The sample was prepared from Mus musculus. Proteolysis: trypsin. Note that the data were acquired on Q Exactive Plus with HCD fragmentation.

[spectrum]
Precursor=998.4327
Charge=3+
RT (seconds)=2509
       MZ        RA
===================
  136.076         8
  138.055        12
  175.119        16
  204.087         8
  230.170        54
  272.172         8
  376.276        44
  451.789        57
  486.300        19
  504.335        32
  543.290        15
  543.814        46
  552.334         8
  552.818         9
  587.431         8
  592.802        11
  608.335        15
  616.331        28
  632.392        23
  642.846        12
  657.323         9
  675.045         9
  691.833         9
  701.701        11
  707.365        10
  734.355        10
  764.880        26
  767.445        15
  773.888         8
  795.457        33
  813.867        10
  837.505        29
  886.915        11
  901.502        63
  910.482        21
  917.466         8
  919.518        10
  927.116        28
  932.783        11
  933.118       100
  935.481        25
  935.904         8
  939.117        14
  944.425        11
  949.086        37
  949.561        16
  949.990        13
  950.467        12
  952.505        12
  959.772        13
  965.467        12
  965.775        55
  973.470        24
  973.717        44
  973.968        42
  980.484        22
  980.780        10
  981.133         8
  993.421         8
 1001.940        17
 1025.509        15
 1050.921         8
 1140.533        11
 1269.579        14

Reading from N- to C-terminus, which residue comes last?
Lysine, K.

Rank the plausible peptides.
[TMT6plex]-K[TMT6plex]SLDS[Phospho]DES[Phospho]EDEDDDYQQK[TMT6plex], probability 99%

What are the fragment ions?
451.789 = b4(2+), 965.775 = prec-H3PO4(3+), 230.170 = intact tag, 543.814 = b6-H3PO4(2+), 376.276 = y1, 795.457 = y4, 504.335 = y2, 632.392 = y3, 910.482 = y5, 486.300 = b5-H3PO4(2+), 608.335 = b7-H3PO4(2+), 1025.509 = y6, 1269.579 = y8, 592.802 = b6(2+), 1140.533 = y7, 813.867 = b10-H3PO4(2+), 691.833 = b8-H3PO4(2+), 657.323 = b7(2+), 1050.921 = b14-H3PO4(2+), 935.904 = b12-H3PO4(2+), 136.076 = immonium Y, 993.421 = b13-H3PO4(2+), 587.431 = b1

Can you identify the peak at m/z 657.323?
The ion b7(2+) accounts for m/z 657.323: the first 7 residues (KSLDSDE), charge 2+.